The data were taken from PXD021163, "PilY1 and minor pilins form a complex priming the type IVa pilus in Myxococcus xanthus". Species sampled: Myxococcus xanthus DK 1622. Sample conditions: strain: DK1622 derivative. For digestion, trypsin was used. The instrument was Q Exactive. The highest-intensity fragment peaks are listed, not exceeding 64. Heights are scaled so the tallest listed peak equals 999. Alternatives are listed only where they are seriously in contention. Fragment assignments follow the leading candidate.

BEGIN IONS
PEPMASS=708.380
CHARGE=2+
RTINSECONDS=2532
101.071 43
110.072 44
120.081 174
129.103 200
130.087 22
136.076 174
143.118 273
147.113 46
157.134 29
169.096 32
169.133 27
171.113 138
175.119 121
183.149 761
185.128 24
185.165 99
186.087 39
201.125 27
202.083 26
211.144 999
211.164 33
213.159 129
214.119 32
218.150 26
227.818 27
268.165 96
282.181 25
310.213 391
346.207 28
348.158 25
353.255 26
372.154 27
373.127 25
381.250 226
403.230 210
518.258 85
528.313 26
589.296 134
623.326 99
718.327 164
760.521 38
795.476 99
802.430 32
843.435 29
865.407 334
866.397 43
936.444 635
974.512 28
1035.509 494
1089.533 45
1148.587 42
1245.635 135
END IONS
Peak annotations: 101.071 is Imm-Q, 120.081 is Imm-F, 129.103 is y1-H2O, 130.087 is y1-NH3, 143.118 is a2, 147.113 is y1, 171.113 is b2, 183.149 is internal-PL-CO, 185.165 is internal-LV-CO, 186.087 is internal-GQ, 201.125 is y2-NH3, 211.144 is internal-PL, 213.159 is internal-LV, 218.150 is y2, 268.165 is b3, 310.213 is internal-VPL, 346.207 is y3, 348.158 is internal-AFE, 353.255 is a4, 372.154 is internal-ADGQ, 381.250 is b4, 403.230 is y4, 518.258 is y5, 589.296 is y6, 623.326 is y12^2, 718.327 is y7, 865.407 is y8, 936.444 is y9, 1035.509 is y10, 1148.587 is y11, 1245.635 is y12
Rank 1: AVPLVAFEADGQAK, near certain, 99%
Modified residues: none | Chemical formula: C64H102N16O20 | Explained intensity: 86% | Cleavages seen: 12 of 13 | From protein: Lipoprotein (MXAN_2215, Q1DA87) | Location: 286-299 | Taxon: Myxococcus xanthus | Neutral mass: 1414.745 Da